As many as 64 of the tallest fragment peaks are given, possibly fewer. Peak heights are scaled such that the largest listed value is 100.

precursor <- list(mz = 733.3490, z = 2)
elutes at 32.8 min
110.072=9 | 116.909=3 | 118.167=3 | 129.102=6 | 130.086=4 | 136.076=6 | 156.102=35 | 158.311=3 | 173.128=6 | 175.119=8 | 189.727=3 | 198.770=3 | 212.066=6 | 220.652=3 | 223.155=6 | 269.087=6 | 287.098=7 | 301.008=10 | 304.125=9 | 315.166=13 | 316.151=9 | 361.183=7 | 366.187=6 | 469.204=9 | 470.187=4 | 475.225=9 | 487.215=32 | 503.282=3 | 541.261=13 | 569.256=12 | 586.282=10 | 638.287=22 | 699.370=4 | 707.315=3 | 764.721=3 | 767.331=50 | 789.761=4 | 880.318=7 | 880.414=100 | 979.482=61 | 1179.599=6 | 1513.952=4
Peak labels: 175.119 y1+, 361.183 y3+, 475.225 y4+, 638.287 y5+, 767.331 y6+, 880.414 y7+, 979.482 y8+, 1179.599 y9+, 287.098 b3+, 487.215 b4+, 586.282 b5+, 699.370 b6+, 269.087 b3-H2O+, 469.204 b4-H2O+, 470.187 b4-NH3+, 569.256 b5-NH3+, 315.166 internal NK(lac), 136.076 imm(Y)
First choice: GDNK(lac)VIEYNGER, 90%
Molecular formula: C61H96N18O24; Calculated monoisotopic mass: 1464.6845 Da; Error: -0.7 ppm; Intensity explained: 69%; Bond coverage: 8 of 11; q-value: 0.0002; Observed mass: 1464.683 Da; Residues whose order the peaks leave open: G1-N3, G10-E11

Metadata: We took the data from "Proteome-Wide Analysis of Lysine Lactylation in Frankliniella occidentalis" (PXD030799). Source species: Frankliniella sp. BIOUG14947-G11. Peptides were produced with trypsin as the protease. Note that the data were acquired on Q Exactive HF with HCD fragmentation.